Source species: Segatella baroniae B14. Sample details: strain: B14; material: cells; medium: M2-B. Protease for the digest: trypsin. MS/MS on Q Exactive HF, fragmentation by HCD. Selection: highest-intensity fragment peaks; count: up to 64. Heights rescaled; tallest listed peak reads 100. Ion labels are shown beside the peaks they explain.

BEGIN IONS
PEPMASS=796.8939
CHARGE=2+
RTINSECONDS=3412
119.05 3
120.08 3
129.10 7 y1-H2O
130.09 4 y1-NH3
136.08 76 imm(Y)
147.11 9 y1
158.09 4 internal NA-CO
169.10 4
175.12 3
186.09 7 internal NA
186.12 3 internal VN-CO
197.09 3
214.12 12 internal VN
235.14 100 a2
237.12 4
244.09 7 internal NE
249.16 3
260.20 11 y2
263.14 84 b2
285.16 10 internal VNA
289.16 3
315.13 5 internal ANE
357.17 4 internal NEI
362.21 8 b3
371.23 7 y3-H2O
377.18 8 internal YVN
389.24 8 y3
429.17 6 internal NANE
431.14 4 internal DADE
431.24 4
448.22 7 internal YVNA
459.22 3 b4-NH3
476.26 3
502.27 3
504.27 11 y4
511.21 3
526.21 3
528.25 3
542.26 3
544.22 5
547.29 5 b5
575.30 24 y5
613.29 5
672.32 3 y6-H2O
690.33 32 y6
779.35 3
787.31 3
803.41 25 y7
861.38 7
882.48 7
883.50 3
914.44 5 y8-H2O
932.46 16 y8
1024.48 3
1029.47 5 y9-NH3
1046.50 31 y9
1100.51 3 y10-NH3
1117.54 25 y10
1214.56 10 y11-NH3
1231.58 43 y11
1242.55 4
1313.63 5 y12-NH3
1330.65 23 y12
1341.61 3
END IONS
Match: VYVNANEIDADELK (0.99)
Modifications: none; Formula: C69H109N17O26; Error: +0.2 ppm; Explained intensity: 88%; Cleavages seen: 12 of 13; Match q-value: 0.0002; Taxon: Segatella baroniae; Measured neutral mass: 1591.773 Da